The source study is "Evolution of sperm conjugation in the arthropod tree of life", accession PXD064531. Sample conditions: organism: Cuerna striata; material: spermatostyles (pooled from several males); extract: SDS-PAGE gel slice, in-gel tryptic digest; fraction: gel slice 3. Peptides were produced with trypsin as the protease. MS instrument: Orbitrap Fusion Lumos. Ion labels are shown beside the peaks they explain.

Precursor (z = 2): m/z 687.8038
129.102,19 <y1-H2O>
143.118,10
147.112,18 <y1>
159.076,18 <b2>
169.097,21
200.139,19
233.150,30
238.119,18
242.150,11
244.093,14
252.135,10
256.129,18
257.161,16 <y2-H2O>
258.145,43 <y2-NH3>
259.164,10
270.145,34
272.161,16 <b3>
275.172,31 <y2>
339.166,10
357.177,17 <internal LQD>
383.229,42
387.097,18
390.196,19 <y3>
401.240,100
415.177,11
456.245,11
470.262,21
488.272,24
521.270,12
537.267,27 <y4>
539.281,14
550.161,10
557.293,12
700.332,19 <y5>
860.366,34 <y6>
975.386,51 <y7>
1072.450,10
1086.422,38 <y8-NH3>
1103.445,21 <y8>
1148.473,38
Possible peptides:
- TGLQDC[+57.0215]YFDQK (confidence 0.99)
PTMs: carbamidomethylation on C6; Chemical formula: C59H87N15O21S; Precursor error: +0.6 ppm; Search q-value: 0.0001; Order taken from the database: T1-G2